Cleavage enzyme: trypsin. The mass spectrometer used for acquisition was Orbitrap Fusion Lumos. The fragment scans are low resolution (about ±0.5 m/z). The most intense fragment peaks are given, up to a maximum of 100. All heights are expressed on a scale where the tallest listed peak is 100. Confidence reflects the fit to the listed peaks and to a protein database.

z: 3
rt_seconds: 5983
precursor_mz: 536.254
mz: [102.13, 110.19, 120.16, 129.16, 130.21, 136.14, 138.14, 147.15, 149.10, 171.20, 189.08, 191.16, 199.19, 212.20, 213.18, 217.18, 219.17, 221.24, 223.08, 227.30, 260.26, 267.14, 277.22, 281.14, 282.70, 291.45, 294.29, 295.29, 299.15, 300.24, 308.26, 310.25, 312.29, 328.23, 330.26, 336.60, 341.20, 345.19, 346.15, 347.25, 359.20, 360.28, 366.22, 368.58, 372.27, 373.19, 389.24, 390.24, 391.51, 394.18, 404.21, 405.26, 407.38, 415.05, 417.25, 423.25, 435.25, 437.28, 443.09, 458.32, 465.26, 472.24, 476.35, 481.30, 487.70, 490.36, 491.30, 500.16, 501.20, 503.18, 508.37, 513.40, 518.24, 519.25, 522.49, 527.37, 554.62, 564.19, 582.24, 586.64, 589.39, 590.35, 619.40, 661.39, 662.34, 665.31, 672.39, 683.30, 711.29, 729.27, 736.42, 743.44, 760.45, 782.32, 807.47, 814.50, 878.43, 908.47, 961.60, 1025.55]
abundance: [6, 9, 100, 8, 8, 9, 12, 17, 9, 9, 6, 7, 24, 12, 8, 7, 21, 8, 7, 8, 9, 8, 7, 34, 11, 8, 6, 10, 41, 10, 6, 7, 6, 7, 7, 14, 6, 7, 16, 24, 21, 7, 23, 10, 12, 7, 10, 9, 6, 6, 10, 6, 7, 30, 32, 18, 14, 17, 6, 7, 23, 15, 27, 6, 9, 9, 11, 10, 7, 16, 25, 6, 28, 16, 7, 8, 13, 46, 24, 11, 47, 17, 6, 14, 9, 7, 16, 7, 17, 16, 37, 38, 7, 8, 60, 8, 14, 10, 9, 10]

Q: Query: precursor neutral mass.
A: 1605.740 Da, i.e. (m/z − 1.00728) × 3.

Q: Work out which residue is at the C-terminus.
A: Lysine, symbol K.

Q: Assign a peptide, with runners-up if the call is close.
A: ESFAM[Oxidation]FAAM[Oxidation]LESLK, 0.95

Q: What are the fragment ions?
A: 147.15 is y1; 260.26 is y2; 347.25 is y3; 476.35 is y4; 589.39 is y5; 295.29 is y5^2; 736.42 is y6; 807.47 is y7; 404.21 is y7^2; 878.43 is y8; 1025.55 is y9; 513.40 is y9^2; 217.18 is b2; 435.25 is b4; 582.24 is b5; 729.27 is b6; 129.16 is y1-H2O; 330.26 is y3-NH3; 458.32 is y4-H2O; 346.15 is b3-H2O; 417.25 is b4-H2O; 564.19 is b5-H2O; 711.29 is b6-H2O; 782.32 is b7-H2O; 665.31 is b12-H2O^2; 102.13 is a1; 189.08 is a2; 120.16 is imm F; 590.35 is y5 M+1